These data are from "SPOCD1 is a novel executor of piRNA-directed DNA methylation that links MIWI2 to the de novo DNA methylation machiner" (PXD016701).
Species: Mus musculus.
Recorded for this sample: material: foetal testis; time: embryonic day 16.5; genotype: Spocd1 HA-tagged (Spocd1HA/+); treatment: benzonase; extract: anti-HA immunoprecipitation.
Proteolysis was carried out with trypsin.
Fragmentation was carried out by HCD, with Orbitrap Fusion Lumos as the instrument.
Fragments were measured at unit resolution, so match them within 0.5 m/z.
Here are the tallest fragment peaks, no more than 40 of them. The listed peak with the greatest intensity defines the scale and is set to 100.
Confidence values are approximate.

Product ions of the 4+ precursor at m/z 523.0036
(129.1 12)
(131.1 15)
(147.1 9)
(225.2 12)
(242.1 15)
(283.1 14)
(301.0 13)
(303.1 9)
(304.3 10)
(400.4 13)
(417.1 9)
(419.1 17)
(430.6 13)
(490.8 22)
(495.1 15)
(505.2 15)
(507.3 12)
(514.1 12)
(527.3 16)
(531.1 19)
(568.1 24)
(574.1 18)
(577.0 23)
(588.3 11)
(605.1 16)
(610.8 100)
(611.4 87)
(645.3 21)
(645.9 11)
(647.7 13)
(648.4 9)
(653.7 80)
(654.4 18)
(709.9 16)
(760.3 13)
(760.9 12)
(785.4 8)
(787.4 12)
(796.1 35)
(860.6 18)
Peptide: LQQEATEHVTESEERFR
Confidence: 99%
Also possible: none
Backbone bonds with an ion: 8 of 16
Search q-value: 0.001
Taxon: Mus musculus
Precursor neutral mass: 2087.985 Da
Order taken from the database: L1-Q2, T10-R17
Annotated peaks:
mz,ion
610.8,y15-H2O³⁺
796.1,y13²⁺
577.0,y9²⁺
645.3,y10²⁺
531.1,y13³⁺
860.6,y14²⁺
574.1,y14³⁺
654.4,b6-NH3
527.3,y8²⁺
709.9,y11²⁺
242.1,b2
760.3,y12²⁺
225.2,b2-NH3
304.3,y4²⁺ or y2-H2O